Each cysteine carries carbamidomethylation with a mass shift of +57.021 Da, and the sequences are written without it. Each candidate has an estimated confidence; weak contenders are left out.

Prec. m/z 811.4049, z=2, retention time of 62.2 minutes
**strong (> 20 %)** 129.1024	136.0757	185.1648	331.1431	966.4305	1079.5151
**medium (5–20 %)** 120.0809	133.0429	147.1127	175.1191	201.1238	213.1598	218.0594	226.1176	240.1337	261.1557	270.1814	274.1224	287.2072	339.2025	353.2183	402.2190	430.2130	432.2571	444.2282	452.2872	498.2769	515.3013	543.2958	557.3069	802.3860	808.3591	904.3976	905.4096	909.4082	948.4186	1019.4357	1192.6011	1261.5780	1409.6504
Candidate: VLGCLIGTCSEGTVR
How sure: firm, 99%
Modified residues: only the fixed ones | Elemental formula: C66H116N20O23S2 | Calculated monoisotopic mass: 1620.7964 Da | Precursor mass error: -0.7 ppm | Matched intensity: 70% | Bonds covered: 9 of 14 | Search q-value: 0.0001 | Protein match: 26S proteasome non-ATPase regulatory subunit 7 (GL50803_007896, A8BSR3)
What each peak is:
m/z 133.0429: Imm-C(cam)
m/z 175.1191: y1
m/z 185.1648: a2
m/z 201.1238: int(TV)
m/z 213.1598: b2
m/z 218.0594: int(GC)
m/z 270.1814: b3
m/z 274.1224: int(CL)
m/z 331.1431: int(LGC)
m/z 402.2190: a4
m/z 430.2130: b4
m/z 432.2571: y4
m/z 444.2282: int(LGCL)
m/z 515.3013: a5
m/z 543.2958: b5
m/z 808.3591: y7
m/z 909.4082: y8
m/z 948.4186: y9-18
m/z 966.4305: y9
m/z 1079.5151: y10
m/z 1192.6011: y11
m/z 1409.6504: y13

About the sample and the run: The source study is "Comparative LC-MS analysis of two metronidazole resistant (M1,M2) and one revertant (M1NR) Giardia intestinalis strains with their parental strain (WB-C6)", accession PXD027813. The sample is from Giardia lamblia ATCC 50803. Conditions of this sample: material: trophozoite cells; medium: TYI-S-33; strain: WB-C6; genotype: parental, metronidazole sensitive. enzyme=trypsin. Fragmentation by HCD; spectra measured on Q Exactive Plus.